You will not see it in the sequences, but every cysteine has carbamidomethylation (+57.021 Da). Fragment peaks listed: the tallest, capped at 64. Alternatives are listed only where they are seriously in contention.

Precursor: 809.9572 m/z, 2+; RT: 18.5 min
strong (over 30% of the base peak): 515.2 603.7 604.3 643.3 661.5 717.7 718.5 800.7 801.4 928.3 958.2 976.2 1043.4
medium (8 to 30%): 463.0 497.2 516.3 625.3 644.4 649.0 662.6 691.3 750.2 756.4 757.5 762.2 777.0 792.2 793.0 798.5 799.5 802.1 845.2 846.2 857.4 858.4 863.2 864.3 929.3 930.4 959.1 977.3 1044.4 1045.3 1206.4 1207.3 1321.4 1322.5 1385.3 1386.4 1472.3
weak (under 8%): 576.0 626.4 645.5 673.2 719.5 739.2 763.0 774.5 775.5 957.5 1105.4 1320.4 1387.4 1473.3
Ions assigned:
| m/z | ion |
|---|---|
| 515.2 | y5 |
| 643.3 | y6 |
| 756.4 | y7 |
| 857.4 | y8 |
| 928.3 | y9 |
| 1043.4 | y10 |
| 1206.4 | y11 |
| 603.7 | y11^2 |
| 1321.4 | y12 |
| 661.5 | y12^2 |
| 717.7 | y13^2 |
| 774.5 | y14^2 |
| 576.0 | b5 |
| 691.3 | b6 |
| 762.2 | b7 |
| 863.2 | b8 |
| 976.2 | b9 |
| 497.2 | y5-H2O |
| 739.2 | y7-NH3 |
| 673.2 | b6-H2O |
| 845.2 | b8-H2O |
| 958.2 | b9-H2O |
| 800.7 | precursor-H2O^2 |
| 516.3 | y5 iso1 |
| 644.4 | y6 iso1 |
| 757.5 | y7 iso1 |
| 846.2 | b8-H2O iso1 |
| 858.4 | y8 iso1 |
| 864.3 | b8 iso1 |
| 929.3 | y9 iso1 |
| 959.1 | b9-H2O iso1 |
| 977.3 | b9 iso1 |
| 1044.4 | y10 iso1 |
| 1207.3 | y11 iso1 |
| 1322.5 | y12 iso1 |
Peptide matches:
1) ALIDYDATLKPALSK (confidence 99%)
Modified residues: none | Calculated monoisotopic mass: 1617.8978 Da | Mass error: +1.3 ppm | Bond coverage: 10 of 14 | Source protein: Small ribosomal subunit protein uS9 (rpsI, B2UFK2) | Location: 86-100 | Order not shown by the fragments: P11-K15

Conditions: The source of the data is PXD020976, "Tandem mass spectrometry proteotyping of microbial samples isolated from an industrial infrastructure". The proteins were cleaved with trypsin. Instrument | LTQ Orbitrap. The fragment scans are low resolution (about ±0.5 m/z).